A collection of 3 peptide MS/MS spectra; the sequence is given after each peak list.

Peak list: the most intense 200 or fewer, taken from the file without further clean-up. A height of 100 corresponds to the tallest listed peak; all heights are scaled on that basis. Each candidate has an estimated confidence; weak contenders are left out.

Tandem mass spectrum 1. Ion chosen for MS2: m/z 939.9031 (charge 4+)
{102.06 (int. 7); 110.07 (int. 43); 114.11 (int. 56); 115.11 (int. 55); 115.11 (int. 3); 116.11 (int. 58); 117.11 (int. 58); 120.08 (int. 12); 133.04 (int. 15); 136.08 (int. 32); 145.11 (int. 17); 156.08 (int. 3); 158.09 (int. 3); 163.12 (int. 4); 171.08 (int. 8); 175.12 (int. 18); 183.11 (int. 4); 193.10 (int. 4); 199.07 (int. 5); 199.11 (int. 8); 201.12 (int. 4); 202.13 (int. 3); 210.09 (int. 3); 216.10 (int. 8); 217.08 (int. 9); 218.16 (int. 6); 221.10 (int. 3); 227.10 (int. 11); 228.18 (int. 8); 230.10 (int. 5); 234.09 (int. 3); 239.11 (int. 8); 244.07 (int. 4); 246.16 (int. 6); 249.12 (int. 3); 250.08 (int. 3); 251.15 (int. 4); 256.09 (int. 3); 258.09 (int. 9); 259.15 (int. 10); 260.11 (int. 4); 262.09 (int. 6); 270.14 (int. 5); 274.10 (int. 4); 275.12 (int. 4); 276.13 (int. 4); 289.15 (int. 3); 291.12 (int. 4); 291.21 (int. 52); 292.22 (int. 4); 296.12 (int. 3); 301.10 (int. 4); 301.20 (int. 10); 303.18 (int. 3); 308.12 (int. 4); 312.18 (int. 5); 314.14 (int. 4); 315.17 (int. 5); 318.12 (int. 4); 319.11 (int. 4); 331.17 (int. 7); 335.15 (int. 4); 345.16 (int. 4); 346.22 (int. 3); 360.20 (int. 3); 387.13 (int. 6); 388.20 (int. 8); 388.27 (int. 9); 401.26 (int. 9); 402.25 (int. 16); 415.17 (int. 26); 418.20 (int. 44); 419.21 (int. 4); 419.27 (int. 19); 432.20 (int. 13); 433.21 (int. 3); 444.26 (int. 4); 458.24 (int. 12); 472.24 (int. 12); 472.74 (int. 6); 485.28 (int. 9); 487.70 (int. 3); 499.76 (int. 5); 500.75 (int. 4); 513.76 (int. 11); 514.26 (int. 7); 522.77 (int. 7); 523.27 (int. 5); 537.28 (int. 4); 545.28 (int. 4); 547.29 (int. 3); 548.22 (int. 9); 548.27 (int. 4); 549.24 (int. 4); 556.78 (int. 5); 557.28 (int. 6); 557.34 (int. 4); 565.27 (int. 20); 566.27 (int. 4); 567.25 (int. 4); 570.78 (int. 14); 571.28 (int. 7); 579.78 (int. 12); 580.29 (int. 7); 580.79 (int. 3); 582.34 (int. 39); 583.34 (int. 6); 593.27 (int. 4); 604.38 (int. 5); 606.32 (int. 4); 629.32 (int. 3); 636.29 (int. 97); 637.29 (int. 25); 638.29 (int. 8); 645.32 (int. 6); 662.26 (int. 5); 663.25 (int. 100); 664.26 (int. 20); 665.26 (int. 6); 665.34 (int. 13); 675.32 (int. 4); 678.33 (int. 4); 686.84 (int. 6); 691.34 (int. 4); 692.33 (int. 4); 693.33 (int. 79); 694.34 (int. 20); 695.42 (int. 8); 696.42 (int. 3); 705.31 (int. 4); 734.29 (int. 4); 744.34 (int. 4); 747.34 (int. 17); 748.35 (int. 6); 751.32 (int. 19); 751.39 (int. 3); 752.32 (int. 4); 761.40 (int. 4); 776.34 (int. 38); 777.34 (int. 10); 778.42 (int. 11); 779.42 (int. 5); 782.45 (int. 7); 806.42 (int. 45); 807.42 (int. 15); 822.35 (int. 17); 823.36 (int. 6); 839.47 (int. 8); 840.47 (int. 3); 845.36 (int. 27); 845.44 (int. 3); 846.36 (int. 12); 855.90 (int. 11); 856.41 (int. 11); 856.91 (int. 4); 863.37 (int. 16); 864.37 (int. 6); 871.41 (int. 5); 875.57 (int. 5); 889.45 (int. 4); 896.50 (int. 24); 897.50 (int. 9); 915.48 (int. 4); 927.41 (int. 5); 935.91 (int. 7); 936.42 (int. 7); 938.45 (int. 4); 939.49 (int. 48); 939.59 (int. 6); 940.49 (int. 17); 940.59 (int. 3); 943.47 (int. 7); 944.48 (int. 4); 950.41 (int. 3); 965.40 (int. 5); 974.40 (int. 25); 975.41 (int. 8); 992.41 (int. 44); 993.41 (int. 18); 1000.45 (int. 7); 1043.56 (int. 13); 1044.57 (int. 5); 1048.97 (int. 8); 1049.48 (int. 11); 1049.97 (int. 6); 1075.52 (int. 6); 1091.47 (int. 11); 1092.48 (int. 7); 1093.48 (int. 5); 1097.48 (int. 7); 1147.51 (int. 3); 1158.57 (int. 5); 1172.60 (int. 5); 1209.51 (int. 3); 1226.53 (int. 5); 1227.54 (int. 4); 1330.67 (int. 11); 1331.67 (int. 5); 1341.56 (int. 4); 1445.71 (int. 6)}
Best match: (+144.10)-NEC(+57.02)DISEVC(+57.02)TGYSPEC(+57.02)PK(+144.10)DEFQAN(+0.98)GFPC(+57.02)R picked at isotope +1
Estimated probability: 0.90
Elemental formula: C151[13C]6H235N41[15N]2O56S4
Fragment annotation:
175.12,y1
335.15,y2
432.20,y3
636.29,y5
751.32,y6
822.35,y7
950.41,y8
1097.48,y9
1226.53,y10
1341.56,y11
855.90,y13^2
935.91,y14^2
1048.97,y16^2
259.15,b1
388.20,b2
548.22,b3
663.25,b4
776.34,b5
863.37,b6
992.41,b7
1091.47,b8
158.09,y1-NH3
318.12,y2-NH3
415.17,y3-NH3
734.29,y6-NH3
1209.51,y10-NH3
927.41,y14-NH3^2
845.36,b6-H2O
974.40,b7-H2O
360.20,a2
296.12,int. SPE-H2O
301.10,int. C(+57.02)TG-H2O
308.12,int. GYS
314.14,int. SPE
319.11,int. C(+57.02)TG
387.13,int. PEC(+57.02)
485.28,int. PK(+144.10)D
645.32,int. C(+57.02)PK(+144.10)D
761.40,int. PK(+144.10)DEF
871.41,int. PEC(+57.02)PK(+144.10)D
889.45,int. PK(+144.10)DEFQ
102.06,Imm-E
120.08,Imm-F
133.04,Imm-C(cam)
136.08,Imm-Y
145.11,tag ion
114.11,reporter
115.11,reporter
115.11,reporter
116.11,reporter
117.11,reporter
433.21,y3 iso1
637.29,y5 iso1
638.29,y5 iso2
664.26,b4 iso1
665.26,b4 iso2
752.32,y6 iso1
777.34,b5 iso1
823.36,y7 iso1
846.36,b6-H2O iso1
856.41,y13^2 iso1
856.91,y13^2 iso2
864.37,b6 iso1
936.42,y14^2 iso1
975.41,b7-H2O iso1
993.41,b7 iso1
1092.48,b8 iso1
1093.48,b8 iso2
1227.54,y10 iso1

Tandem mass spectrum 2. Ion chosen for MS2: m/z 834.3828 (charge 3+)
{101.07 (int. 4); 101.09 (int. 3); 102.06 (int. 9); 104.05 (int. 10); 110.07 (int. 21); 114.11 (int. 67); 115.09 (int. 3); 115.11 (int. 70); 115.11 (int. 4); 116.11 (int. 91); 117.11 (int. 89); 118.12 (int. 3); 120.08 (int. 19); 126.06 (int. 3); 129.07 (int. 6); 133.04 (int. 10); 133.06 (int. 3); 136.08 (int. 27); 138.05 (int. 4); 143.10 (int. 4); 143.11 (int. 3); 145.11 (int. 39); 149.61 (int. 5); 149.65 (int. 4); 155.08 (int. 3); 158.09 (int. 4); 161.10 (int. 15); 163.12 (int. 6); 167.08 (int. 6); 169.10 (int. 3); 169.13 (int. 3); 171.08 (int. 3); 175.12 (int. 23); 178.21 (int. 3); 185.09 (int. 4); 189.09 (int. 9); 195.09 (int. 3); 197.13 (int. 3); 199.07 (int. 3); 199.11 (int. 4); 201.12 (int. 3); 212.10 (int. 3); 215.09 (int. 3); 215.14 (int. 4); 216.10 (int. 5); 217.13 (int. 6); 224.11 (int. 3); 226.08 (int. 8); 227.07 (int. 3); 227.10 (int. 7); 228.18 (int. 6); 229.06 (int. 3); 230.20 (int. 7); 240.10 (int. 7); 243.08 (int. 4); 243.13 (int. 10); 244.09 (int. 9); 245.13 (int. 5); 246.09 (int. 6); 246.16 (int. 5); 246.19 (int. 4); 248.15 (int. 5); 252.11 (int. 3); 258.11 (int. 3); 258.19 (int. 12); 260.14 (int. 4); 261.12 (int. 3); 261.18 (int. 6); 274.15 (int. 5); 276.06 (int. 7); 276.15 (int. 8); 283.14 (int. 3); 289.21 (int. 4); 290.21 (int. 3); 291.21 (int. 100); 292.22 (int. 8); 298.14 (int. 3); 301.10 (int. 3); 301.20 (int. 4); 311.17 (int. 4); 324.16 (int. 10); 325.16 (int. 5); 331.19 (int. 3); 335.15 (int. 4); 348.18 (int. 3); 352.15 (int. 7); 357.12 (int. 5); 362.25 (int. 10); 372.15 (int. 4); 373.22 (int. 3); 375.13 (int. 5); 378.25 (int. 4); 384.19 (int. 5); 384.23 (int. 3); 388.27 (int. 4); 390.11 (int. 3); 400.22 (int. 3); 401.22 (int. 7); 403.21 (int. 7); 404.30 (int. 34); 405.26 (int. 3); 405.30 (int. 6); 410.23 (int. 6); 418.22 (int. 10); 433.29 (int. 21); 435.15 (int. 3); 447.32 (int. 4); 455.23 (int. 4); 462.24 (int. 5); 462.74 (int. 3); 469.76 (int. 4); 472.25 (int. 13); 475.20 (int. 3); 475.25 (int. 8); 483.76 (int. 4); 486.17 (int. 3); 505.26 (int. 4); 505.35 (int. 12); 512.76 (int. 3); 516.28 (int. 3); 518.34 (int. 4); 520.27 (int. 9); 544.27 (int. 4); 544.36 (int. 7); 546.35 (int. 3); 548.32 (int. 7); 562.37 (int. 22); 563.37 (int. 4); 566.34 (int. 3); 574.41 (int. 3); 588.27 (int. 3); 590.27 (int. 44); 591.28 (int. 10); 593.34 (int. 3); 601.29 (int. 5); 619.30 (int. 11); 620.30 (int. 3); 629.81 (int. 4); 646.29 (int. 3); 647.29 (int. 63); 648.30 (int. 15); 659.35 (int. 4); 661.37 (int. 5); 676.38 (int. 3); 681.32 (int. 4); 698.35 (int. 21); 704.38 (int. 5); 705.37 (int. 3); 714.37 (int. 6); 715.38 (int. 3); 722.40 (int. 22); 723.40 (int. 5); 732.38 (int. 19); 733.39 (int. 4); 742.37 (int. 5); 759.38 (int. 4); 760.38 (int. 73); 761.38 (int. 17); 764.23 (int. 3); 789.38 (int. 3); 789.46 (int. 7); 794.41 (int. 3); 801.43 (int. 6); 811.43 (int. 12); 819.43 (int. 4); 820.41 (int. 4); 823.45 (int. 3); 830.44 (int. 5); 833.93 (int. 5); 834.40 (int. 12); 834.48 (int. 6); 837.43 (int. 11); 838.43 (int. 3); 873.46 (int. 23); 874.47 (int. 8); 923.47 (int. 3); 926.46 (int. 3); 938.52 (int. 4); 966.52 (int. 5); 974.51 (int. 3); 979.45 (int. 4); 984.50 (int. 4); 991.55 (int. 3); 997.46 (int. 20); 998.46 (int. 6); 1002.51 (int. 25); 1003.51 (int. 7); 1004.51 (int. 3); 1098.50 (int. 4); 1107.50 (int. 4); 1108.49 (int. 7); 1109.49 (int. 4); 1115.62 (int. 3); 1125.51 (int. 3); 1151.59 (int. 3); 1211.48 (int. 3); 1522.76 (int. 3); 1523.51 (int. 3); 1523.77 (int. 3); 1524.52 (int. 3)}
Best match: (+144.10)-IC(+57.02)GN(+0.98)GILEMNEQC(+57.02)DC(+57.02)GTLK(+144.10)
Estimated probability: 0.99
Elemental formula: C95[13C]6H169N27[15N]2O36S4
Fragment annotation:
291.21,y1
404.30,y2
505.35,y3
562.37,y4
722.40,y5
837.43,y6
997.46,y7
1125.51,y8
258.19,b1
418.22,b2
475.25,b3
590.27,b4
647.29,b5
760.38,b6
873.46,b7
1002.51,b8
544.36,y4-H2O
705.37,y5-NH3
820.41,y6-NH3
979.45,y7-H2O
1107.50,y8-H2O
1108.49,y8-NH3
742.37,b6-H2O
984.50,b8-H2O
230.20,a1
619.30,a5
732.38,a6
974.51,a8
197.13,int. TL-H2O
215.14,int. TL
216.10,int. NE-CO
226.08,int. NE-H2O
240.10,int. EQ-H2O
243.13,int. LE
244.09,int. NE
246.09,int. MN
258.11,int. EQ
276.06,int. C(+57.02)D
357.12,int. EMN-H2O
372.15,int. NEQ
375.13,int. EMN
390.11,int. C(+57.02)GN(+0.98)G
101.07,Imm-Q
102.06,Imm-E
104.05,Imm-M
133.04,Imm-C(cam)
145.11,tag ion
114.11,reporter
115.11,reporter
115.11,reporter
116.11,reporter
117.11,reporter
118.12,reporter iso1
292.22,y1 iso1
405.30,y2 iso1
563.37,y4 iso1
591.28,b4 iso1
620.30,a5 iso1
648.30,b5 iso1
723.40,y5 iso1
733.39,a6 iso1
761.38,b6 iso1
838.43,y6 iso1
874.47,b7 iso1
998.46,y7 iso1
1003.51,b8 iso1
1004.51,b8 iso2
1109.49,y8-NH3 iso1

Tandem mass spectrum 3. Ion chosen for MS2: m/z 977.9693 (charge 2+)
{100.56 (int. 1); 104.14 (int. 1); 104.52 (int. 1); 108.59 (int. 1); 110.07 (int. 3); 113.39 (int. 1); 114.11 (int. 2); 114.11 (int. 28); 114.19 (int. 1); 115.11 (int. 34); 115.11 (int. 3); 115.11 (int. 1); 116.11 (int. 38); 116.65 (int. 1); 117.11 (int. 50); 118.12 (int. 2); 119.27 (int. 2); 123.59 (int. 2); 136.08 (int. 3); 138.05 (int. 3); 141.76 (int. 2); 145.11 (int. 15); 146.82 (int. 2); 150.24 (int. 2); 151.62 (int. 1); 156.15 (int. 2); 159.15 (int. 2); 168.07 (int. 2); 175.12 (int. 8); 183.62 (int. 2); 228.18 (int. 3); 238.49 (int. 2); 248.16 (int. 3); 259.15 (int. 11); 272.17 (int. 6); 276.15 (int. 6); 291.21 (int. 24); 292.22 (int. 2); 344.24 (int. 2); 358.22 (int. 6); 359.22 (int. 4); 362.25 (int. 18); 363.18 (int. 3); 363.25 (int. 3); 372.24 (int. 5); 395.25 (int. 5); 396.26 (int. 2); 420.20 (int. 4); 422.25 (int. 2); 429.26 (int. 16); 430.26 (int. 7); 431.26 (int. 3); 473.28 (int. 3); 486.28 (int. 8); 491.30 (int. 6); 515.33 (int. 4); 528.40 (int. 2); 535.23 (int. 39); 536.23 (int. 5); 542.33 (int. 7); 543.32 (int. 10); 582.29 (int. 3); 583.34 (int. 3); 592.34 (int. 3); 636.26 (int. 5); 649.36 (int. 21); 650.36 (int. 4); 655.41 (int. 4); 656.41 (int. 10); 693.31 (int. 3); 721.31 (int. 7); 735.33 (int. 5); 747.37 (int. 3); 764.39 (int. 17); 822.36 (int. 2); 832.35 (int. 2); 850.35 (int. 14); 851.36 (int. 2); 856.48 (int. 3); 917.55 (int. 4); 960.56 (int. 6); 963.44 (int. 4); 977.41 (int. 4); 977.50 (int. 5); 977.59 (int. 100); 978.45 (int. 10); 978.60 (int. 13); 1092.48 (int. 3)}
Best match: (+144.10)-MSGDWELEVN(+0.98)GTEAK(+144.10)
Estimated probability: 0.90
Elemental formula: C78[13C]6H131N19[15N]2O30S
Fragment annotation:
291.21,y1
362.25,y2
491.30,y3
592.34,y4
649.36,y5
764.39,y6
276.15,b1
363.18,b2
420.20,b3
535.23,b4
721.31,b5
850.35,b6
963.44,b7
1092.48,b8
344.24,y2-H2O
473.28,y3-H2O
747.37,y6-NH3
832.35,b6-H2O
248.16,a1
693.31,a5
822.36,a6
145.11,tag ion
114.11,reporter
114.11,reporter
115.11,reporter
115.11,reporter
115.11,reporter
116.11,reporter
117.11,reporter
118.12,reporter iso1
292.22,y1 iso1
363.25,y2 iso1
536.23,b4 iso1
650.36,y5 iso1
851.36,b6 iso1

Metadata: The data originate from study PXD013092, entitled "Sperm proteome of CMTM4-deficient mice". Sample: Mus musculus. Sample conditions: material: sperm; itraq mix: Cmtm4 knockout and wild type. The proteins underwent trypsin digestion. Measurements were performed with Q Exactive as the instrument.